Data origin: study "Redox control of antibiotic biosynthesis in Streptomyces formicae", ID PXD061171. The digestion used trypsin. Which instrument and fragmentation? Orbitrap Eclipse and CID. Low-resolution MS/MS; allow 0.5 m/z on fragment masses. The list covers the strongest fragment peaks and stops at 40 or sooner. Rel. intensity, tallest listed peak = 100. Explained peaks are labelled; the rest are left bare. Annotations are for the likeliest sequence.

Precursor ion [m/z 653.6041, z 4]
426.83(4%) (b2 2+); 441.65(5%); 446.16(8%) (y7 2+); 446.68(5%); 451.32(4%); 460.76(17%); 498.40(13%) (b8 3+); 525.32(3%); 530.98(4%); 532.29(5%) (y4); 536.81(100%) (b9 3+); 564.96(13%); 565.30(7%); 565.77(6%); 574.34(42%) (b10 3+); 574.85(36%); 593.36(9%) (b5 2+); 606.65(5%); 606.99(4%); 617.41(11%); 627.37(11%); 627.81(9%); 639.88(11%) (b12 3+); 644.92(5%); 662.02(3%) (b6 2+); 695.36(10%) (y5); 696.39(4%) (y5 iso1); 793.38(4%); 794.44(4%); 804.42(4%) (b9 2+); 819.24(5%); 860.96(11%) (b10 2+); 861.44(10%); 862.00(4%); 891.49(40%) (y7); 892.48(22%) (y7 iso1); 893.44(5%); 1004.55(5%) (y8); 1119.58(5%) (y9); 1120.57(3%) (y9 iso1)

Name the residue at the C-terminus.
Arginine (R).

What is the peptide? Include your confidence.
(+304.21)-K(+304.21)DFADHGLDLPVYWGNR (prob. 0.99)

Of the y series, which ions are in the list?
y4, y5, y7, y8 and y9.